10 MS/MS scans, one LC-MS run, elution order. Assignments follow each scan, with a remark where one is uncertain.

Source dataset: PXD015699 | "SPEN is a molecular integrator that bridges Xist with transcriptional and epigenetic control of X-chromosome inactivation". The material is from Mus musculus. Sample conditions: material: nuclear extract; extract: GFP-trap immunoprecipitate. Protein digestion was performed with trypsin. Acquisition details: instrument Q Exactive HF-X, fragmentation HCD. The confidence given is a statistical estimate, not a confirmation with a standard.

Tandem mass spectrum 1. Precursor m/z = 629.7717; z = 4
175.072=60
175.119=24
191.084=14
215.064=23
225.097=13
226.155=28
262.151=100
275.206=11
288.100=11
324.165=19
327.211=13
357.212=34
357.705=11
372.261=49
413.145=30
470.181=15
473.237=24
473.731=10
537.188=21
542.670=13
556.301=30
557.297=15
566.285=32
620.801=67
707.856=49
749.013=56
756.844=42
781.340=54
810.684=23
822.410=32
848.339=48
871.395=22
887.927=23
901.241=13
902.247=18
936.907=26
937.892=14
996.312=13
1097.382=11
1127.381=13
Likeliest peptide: SSMNSHMTQSTDNRQQSGS[Phospho]PKK (likely, 75%); or SSMNSHMTQSTDNRQQS[Phospho]GSPKK (long shot, 15%)
Too few site-determining ions to place the modification firmly.
Species: Mus musculus
What each peak is for the first candidate:
175.072=60 (b(2))
175.119=24 (?)
191.084=14 (?)
215.064=23 (?)
225.097=13 (?)
226.155=28 (?)
262.151=100 (?)
275.206=11 (y(2))
288.100=11 (b(3)-H2O)
324.165=19 (?)
327.211=13 (?)
357.212=34 (?)
357.705=11 (?)
372.261=49 (y(3))
413.145=30 (?)
470.181=15 (int(MNSH))
473.237=24 (?)
473.731=10 (?)
537.188=21 (?)
542.670=13 (?)
556.301=30 (y(10)-H3PO4++)
557.297=15 (?)
566.285=32 (?)
620.801=67 (?)
707.856=49 (y(13)-H3PO4++)
749.013=56 (?)
756.844=42 (y(13)++)
781.340=54 (y(20)+++)
810.684=23 (?)
822.410=32 (y(15)-H3PO4++)
848.339=48 (?)
871.395=22 (y(15)++)
887.927=23 (y(16)-H3PO4++)
901.241=13 (?)
902.247=18 (?)
936.907=26 (y(16)++)
937.892=14 (?)
996.312=13 (?)
1097.382=11 (?)
1127.381=13 (?)

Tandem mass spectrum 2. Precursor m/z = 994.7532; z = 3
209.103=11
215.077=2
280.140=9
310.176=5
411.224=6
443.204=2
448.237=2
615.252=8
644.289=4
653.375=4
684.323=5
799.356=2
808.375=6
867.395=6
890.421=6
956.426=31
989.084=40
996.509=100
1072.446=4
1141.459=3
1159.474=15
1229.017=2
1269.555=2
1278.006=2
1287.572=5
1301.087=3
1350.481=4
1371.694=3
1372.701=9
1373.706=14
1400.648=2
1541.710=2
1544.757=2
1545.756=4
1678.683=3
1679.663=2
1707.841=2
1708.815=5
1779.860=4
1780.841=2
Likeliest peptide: QSS[Phospho]PQERETEDSQLKSDASDSADTYK (likely, 65%); or QS[Phospho]SPQERETEDSQLKSDASDSADTYK (long shot, 20%)
Too few site-determining ions to place the modification firmly.
Species: Mus musculus
What each peak is for the first candidate:
209.103=11 (?)
215.077=2 (?)
280.140=9 (?)
310.176=5 (y(2))
411.224=6 (y(3))
443.204=2 (?)
448.237=2 (?)
615.252=8 (?)
644.289=4 (y(12)++)
653.375=4 (?)
684.323=5 (y(6))
799.356=2 (y(7))
808.375=6 (y(15)++)
867.395=6 (y(23)+++)
890.421=6 (?)
956.426=31 (?)
989.084=40 (precursor-NH3+++)
996.509=100 (?)
1072.446=4 (y(10))
1141.459=3 (y(11)-H2O)
1159.474=15 (y(11))
1229.017=2 (b(22)++)
1269.555=2 (?)
1278.006=2 (b(23)-NH3++)
1287.572=5 (y(12))
1301.087=3 (?)
1350.481=4 (b(11)-NH3)
1371.694=3 (?)
1372.701=9 (?)
1373.706=14 (?)
1400.648=2 (y(13))
1541.710=2 (?)
1544.757=2 (?)
1545.756=4 (?)
1678.683=3 (b(14)-NH3)
1679.663=2 (?)
1707.841=2 (?)
1708.815=5 (?)
1779.860=4 (?)
1780.841=2 (?)

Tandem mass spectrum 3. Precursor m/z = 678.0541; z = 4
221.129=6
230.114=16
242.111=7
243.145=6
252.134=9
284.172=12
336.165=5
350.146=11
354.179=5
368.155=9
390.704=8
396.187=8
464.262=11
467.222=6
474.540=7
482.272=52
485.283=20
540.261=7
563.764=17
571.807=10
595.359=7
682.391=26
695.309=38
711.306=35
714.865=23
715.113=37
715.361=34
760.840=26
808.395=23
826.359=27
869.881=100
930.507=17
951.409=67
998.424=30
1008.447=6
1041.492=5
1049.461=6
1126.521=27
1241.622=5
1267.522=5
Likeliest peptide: ETHVNNLYSMVH[Oxidation]YCE[Dehydrated]NITECRR (long shot, 20%); or ETHVNNLYSM[Oxidation]VHYCENITE[Dehydrated]CRR (long shot, 5%); or ETHVNNLYSM[Oxidation]VHYCE[Dehydrated]NITECRR (long shot, 5%)
Too few site-determining ions to place the modification firmly.
What each peak is for the first candidate:
221.129=6 (?)
230.114=16 (?)
242.111=7 (?)
243.145=6 (?)
252.134=9 (?)
284.172=12 (?)
336.165=5 (?)
350.146=11 (b(3)-H2O)
354.179=5 (?)
368.155=9 (b(3))
390.704=8 (?)
396.187=8 (b(7)-NH3++)
464.262=11 (?)
467.222=6 (b(4))
474.540=7 (y(11)+++)
482.272=52 (?)
485.283=20 (?)
540.261=7 (?)
563.764=17 (?)
571.807=10 (?)
595.359=7 (?)
682.391=26 (?)
695.309=38 (b(6))
711.306=35 (y(11)++)
714.865=23 (?)
715.113=37 (?)
715.361=34 (?)
760.840=26 (y(12)++)
808.395=23 (b(7))
826.359=27 (y(13)++)
869.881=100 (y(14)++)
930.507=17 (?)
951.409=67 (y(15)++)
998.424=30 (?)
1008.447=6 (?)
1041.492=5 (?)
1049.461=6 (?)
1126.521=27 (?)
1241.622=5 (?)
1267.522=5 (?)

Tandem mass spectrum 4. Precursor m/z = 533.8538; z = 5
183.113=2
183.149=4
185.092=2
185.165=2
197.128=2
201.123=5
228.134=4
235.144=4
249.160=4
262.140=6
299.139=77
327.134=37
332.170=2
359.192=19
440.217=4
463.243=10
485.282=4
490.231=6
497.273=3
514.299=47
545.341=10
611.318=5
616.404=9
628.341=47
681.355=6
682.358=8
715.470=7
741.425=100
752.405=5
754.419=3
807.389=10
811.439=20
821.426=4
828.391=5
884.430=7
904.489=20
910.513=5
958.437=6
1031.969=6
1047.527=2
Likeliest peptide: KCNM[Oxidation]D[Dehydrated]QAGRPKCPLDPYFIMPDK (long shot, 15%); or KCNM[Oxidation]DQAGRPKCPLD[Dehydrated]PYFIMPDK (long shot, 15%)
Too few site-determining ions to place the modification firmly.
What each peak is for the first candidate:
183.113=2 (?)
183.149=4 (?)
185.092=2 (?)
185.165=2 (?)
197.128=2 (?)
201.123=5 (?)
228.134=4 (?)
235.144=4 (?)
249.160=4 (?)
262.140=6 (y(2))
299.139=77 (?)
327.134=37 (?)
332.170=2 (?)
359.192=19 (y(3))
440.217=4 (?)
463.243=10 (?)
485.282=4 (?)
490.231=6 (y(4))
497.273=3 (?)
514.299=47 (?)
545.341=10 (?)
611.318=5 (?)
616.404=9 (?)
628.341=47 (?)
681.355=6 (?)
682.358=8 (?)
715.470=7 (?)
741.425=100 (?)
752.405=5 (?)
754.419=3 (?)
807.389=10 (?)
811.439=20 (?)
821.426=4 (?)
828.391=5 (?)
884.430=7 (?)
904.489=20 (?)
910.513=5 (?)
958.437=6 (b(17)++)
1031.969=6 (b(18)++)
1047.527=2 (?)

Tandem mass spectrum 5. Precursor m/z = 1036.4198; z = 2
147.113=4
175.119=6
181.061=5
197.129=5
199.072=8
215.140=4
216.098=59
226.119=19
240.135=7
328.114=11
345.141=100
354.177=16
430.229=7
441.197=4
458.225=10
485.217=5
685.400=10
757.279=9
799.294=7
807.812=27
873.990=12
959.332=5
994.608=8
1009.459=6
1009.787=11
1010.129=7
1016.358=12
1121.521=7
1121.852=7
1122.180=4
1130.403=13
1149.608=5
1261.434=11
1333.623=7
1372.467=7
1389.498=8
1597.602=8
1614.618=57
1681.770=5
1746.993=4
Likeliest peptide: SQEIPQQMNGSD[Dehydrated]CGM[Oxidation]FACK (long shot, 30%); or SQEIPQQMNGS[Dehydrated]DCGM[Oxidation]FACK (long shot, 30%)
Too few site-determining ions to place the modification firmly.
What each peak is for the first candidate:
147.113=4 (y(1))
175.119=6 (?)
181.061=5 (?)
197.129=5 (?)
199.072=8 (b(2)-NH3)
215.140=4 (?)
216.098=59 (b(2))
226.119=19 (int(PQ))
240.135=7 (?)
328.114=11 (b(3)-NH3)
345.141=100 (b(3))
354.177=16 (int(PQQ))
430.229=7 (a(4))
441.197=4 (b(4)-NH3)
458.225=10 (b(4))
485.217=5 (int(PQQM))
685.400=10 (?)
757.279=9 (?)
799.294=7 (y(15)-NH3++)
807.812=27 (y(15)++)
873.990=12 (?)
959.332=5 (y(9))
994.608=8 (?)
1009.459=6 (?)
1009.787=11 (?)
1010.129=7 (?)
1016.358=12 (y(10))
1121.521=7 (?)
1121.852=7 (?)
1122.180=4 (?)
1130.403=13 (y(11))
1149.608=5 (?)
1261.434=11 (y(12))
1333.623=7 (?)
1372.467=7 (y(13)-NH3)
1389.498=8 (y(13))
1597.602=8 (y(15)-NH3)
1614.618=57 (y(15))
1681.770=5 (?)
1746.993=4 (?)

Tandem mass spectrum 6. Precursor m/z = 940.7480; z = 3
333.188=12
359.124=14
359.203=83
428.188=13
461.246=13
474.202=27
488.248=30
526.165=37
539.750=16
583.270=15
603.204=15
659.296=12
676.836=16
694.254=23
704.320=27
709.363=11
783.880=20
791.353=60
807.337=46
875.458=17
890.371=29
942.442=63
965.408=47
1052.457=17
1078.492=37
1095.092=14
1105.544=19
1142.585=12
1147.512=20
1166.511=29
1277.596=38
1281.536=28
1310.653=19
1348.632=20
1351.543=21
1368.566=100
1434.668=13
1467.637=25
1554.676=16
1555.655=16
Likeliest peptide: RS[Phospho]SDPALTGLSTSVSDNNFSSEEPSR (toss-up, 55%); or RSS[Phospho]DPALTGLSTSVSDNNFSSEEPSR (toss-up, 40%)
Too few site-determining ions to place the modification firmly.
Species: Mus musculus
What each peak is for the first candidate:
333.188=12 (?)
359.124=14 (?)
359.203=83 (y(3))
428.188=13 (b(4)-H3PO4)
461.246=13 (?)
474.202=27 (b(9)-H2O++)
488.248=30 (y(4))
526.165=37 (b(4))
539.750=16 (b(10)++)
583.270=15 (b(11)++)
603.204=15 (?)
659.296=12 (?)
676.836=16 (?)
694.254=23 (b(6))
704.320=27 (y(6))
709.363=11 (b(7)-H3PO4)
783.880=20 (?)
791.353=60 (y(7))
807.337=46 (b(7))
875.458=17 (?)
890.371=29 (b(8)-H2O)
942.442=63 (?)
965.408=47 (b(9))
1052.457=17 (y(9))
1078.492=37 (b(10))
1095.092=14 (?)
1105.544=19 (?)
1142.585=12 (?)
1147.512=20 (b(11)-H2O)
1166.511=29 (y(10))
1277.596=38 (?)
1281.536=28 (y(11))
1310.653=19 (?)
1348.632=20 (?)
1351.543=21 (y(12)-NH3)
1368.566=100 (y(12))
1434.668=13 (b(14)-H2O)
1467.637=25 (y(13))
1554.676=16 (y(14))
1555.655=16 (?)

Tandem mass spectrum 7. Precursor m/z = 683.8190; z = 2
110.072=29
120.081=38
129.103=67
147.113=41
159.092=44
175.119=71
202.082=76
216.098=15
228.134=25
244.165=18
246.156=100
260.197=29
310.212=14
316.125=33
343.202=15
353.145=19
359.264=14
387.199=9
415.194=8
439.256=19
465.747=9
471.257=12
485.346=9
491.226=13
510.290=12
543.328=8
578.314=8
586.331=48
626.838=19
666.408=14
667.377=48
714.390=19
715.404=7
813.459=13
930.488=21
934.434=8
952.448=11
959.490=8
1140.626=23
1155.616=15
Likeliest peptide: SNNVEMDW[Dioxidation]VLK (toss-up, 50%); or SNNVEM[Dioxidation]DWVLK (long shot, 35%)
Too few site-determining ions to place the modification firmly.
Species: Mus musculus
What each peak is for the first candidate:
110.072=29 (?)
120.081=38 (?)
129.103=67 (y(1)-H2O)
147.113=41 (y(1))
159.092=44 (immonium W)
175.119=71 (?)
202.082=76 (b(2))
216.098=15 (?)
228.134=25 (?)
244.165=18 (?)
246.156=100 (?)
260.197=29 (y(2))
310.212=14 (?)
316.125=33 (b(3))
343.202=15 (?)
353.145=19 (?)
359.264=14 (y(3))
387.199=9 (a(4))
415.194=8 (b(4))
439.256=19 (?)
465.747=9 (?)
471.257=12 (?)
485.346=9 (?)
491.226=13 (?)
510.290=12 (?)
543.328=8 (?)
578.314=8 (?)
586.331=48 (?)
626.838=19 (?)
666.408=14 (?)
667.377=48 (?)
714.390=19 (?)
715.404=7 (?)
813.459=13 (?)
930.488=21 (?)
934.434=8 (y(7)-H2O)
952.448=11 (y(7))
959.490=8 (?)
1140.626=23 (?)
1155.616=15 (?)

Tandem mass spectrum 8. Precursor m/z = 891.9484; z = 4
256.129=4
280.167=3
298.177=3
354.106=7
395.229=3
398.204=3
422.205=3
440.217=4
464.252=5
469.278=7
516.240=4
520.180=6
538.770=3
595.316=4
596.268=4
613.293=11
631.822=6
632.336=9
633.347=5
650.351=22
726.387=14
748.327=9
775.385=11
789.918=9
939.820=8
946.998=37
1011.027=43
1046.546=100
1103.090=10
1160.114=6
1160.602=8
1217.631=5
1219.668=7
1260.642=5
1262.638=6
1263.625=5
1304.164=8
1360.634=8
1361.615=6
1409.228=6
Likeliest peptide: SVS[Phospho]PSPLPLSSNNIAQISNGQQLMSQPQLHRR (likely, 70%); or S[Phospho]VSPSPLPLSSNNIAQISNGQQLMSQPQLHRR (long shot, 15%)
Too few site-determining ions to place the modification firmly.
Species: Mus musculus
What each peak is for the first candidate:
256.129=4 (b(3)-H3PO4)
280.167=3 (int(SPL-H2O))
298.177=3 (int(SPL))
354.106=7 (b(3))
395.229=3 (y(6)-NH3++)
398.204=3 (?)
422.205=3 (?)
440.217=4 (b(5)-H3PO4)
464.252=5 (?)
469.278=7 (?)
516.240=4 (?)
520.180=6 (b(5)-H2O)
538.770=3 (?)
595.316=4 (?)
596.268=4 (?)
613.293=11 (int(PLSSNN))
631.822=6 (?)
632.336=9 (?)
633.347=5 (y(10)++)
650.351=22 (b(7)-H3PO4)
726.387=14 (?)
748.327=9 (b(7))
775.385=11 (?)
789.918=9 (y(13)++)
939.820=8 (y(25)+++)
946.998=37 (y(16)++)
1011.027=43 (y(17)++)
1046.546=100 (y(18)++)
1103.090=10 (y(19)++)
1160.114=6 (y(20)++)
1160.602=8 (?)
1217.631=5 (?)
1219.668=7 (?)
1260.642=5 (y(22)++)
1262.638=6 (b(13)-H3PO4)
1263.625=5 (?)
1304.164=8 (y(23)++)
1360.634=8 (?)
1361.615=6 (?)
1409.228=6 (y(25)++)

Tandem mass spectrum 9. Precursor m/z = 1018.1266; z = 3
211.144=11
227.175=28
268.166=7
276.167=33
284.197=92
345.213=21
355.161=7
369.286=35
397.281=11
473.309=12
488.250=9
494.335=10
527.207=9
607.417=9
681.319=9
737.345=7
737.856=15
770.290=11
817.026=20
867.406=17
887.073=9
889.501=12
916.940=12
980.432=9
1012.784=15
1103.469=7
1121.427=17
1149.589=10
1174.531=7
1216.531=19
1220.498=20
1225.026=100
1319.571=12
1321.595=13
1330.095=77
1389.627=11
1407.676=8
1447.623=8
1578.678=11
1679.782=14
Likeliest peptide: ANFDKESERHFIMQVVCE[Dehydrated]ATQCP[Oxidation]DTR (toss-up, 40%)
What each peak is:
211.144=11 (?)
227.175=28 (?)
268.166=7 (?)
276.167=33 (y(2))
284.197=92 (?)
345.213=21 (?)
355.161=7 (?)
369.286=35 (?)
397.281=11 (?)
473.309=12 (?)
488.250=9 (?)
494.335=10 (?)
527.207=9 (?)
607.417=9 (?)
681.319=9 (b(11)++)
737.345=7 (?)
737.856=15 (b(12)++)
770.290=11 (?)
817.026=20 (?)
867.406=17 (b(14)++)
887.073=9 (?)
889.501=12 (?)
916.940=12 (b(15)++)
980.432=9 (?)
1012.784=15 (?)
1103.469=7 (?)
1121.427=17 (y(10))
1149.589=10 (?)
1174.531=7 (y(20)++)
1216.531=19 (?)
1220.498=20 (y(11))
1225.026=100 (?)
1319.571=12 (y(12))
1321.595=13 (?)
1330.095=77 (?)
1389.627=11 (?)
1407.676=8 (?)
1447.623=8 (y(13))
1578.678=11 (y(14))
1679.782=14 (?)

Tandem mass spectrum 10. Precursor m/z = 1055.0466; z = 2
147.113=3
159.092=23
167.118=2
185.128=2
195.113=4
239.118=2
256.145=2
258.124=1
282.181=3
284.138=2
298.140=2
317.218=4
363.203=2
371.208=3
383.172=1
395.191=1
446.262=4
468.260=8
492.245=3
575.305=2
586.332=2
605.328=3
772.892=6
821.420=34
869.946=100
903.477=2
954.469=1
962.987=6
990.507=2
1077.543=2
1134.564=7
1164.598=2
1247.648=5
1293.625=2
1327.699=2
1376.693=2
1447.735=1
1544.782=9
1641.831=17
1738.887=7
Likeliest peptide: IAWPPPAELGSSGSALEEGIK (likely, 75%)
What each peak is:
147.113=3 (y(1))
159.092=23 (immonium W)
167.118=2 (b(2)-H2O)
185.128=2 (b(2))
195.113=4 (int(PP))
239.118=2 (?)
256.145=2 (int(WP-CO))
258.124=1 (int(AW))
282.181=3 (?)
284.138=2 (int(WP))
298.140=2 (int(PAE))
317.218=4 (y(3))
363.203=2 (int(PPPA))
371.208=3 (b(3))
383.172=1 (?)
395.191=1 (int(PPAE))
446.262=4 (y(4))
468.260=8 (b(4))
492.245=3 (int(PPPAE))
575.305=2 (y(5))
586.332=2 (?)
605.328=3 (int(PPPAEL))
772.892=6 (y(16)++)
821.420=34 (y(17)++)
869.946=100 (y(18)++)
903.477=2 (y(9))
954.469=1 (y(19)-NH3++)
962.987=6 (y(19)++)
990.507=2 (y(10))
1077.543=2 (y(11))
1134.564=7 (y(12))
1164.598=2 (?)
1247.648=5 (y(13))
1293.625=2 (?)
1327.699=2 (?)
1376.693=2 (y(14))
1447.735=1 (y(15))
1544.782=9 (y(16))
1641.831=17 (y(17))
1738.887=7 (y(18))